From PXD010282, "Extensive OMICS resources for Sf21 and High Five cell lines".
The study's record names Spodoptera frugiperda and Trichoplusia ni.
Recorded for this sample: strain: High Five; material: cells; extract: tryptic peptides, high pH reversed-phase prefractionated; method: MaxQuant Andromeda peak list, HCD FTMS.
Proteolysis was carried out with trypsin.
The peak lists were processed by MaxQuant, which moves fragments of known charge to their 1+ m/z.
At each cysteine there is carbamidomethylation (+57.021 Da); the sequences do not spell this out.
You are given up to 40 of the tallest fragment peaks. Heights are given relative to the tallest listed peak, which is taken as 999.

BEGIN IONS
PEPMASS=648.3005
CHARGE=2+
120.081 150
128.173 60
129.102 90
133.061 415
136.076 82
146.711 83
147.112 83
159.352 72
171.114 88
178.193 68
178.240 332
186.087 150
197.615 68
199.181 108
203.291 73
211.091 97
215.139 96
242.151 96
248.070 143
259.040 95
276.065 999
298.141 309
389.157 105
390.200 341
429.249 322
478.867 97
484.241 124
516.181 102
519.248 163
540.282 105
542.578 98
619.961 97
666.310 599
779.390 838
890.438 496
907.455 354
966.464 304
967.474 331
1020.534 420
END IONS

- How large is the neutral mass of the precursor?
  1294.586 Da, where the mass equals 2 times (m/z − 1.00728).

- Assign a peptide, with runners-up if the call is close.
    DCLQLFENEK - very strong

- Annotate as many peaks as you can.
  147.112 (y1), 390.200 (y3), 519.248 (y4), 666.310 (y5), 779.390 (y6), 907.455 (y7), 1020.534 (y8), 276.065 (b2), 389.157 (b3), 129.102 (y1-H2O), 890.438 (y7-NH3), 248.070 (a2), 242.151 (int. LQ), 120.081 (immonium F)

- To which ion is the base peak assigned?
  The ion b2 accounts for m/z 276.065: the first 2 residues (DC), charge 1+.

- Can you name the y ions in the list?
  y1, y3, y4, y5, y6, y7 and y8.

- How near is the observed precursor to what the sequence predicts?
  Using the theoretical m/z of 648.3005, one obtains an error of +0.1 ppm.

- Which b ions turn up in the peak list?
  b2 and b3.